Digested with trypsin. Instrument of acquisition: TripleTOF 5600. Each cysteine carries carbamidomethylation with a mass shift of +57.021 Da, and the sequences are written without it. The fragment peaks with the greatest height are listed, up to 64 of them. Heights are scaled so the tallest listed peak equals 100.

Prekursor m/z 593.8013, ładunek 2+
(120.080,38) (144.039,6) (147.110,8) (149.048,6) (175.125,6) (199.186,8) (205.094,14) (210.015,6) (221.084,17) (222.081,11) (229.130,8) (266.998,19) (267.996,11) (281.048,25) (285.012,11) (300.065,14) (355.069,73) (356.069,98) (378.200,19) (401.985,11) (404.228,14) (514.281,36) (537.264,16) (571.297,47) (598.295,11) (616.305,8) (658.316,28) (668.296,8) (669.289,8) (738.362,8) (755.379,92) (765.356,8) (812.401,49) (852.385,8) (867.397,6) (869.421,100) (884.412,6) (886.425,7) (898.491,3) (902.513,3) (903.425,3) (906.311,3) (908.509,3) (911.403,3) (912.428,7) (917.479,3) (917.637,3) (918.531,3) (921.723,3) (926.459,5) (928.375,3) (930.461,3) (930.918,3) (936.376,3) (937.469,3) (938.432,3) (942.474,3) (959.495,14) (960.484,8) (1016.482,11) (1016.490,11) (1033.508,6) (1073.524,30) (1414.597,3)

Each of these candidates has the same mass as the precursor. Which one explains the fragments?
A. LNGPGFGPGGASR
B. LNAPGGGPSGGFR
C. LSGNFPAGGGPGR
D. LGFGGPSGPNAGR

The answer is D, LGFGGPSGPNAGR. Matched b and y ions per candidate: 2 for A, 2 for B, 4 for C and 12 for D.

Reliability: 99%
Peaks accounted for: 869.421 is y10; 755.379 is y8; 812.401 is y9; 571.297 is y6; 120.080 is imm(F); 514.281 is y5; 1073.524 is y12; 658.316 is y7; 378.200 is y8 2+; 537.264 is y12 2+; 598.295 is b7-H2O; 1016.490 is y11; 616.305 is b7; 738.362 is y8-NH3; 852.385 is y10-NH3; 867.397 is b10-NH3; 884.412 is b10; 937.469 is b11-H2O; 938.432 is b11-NH3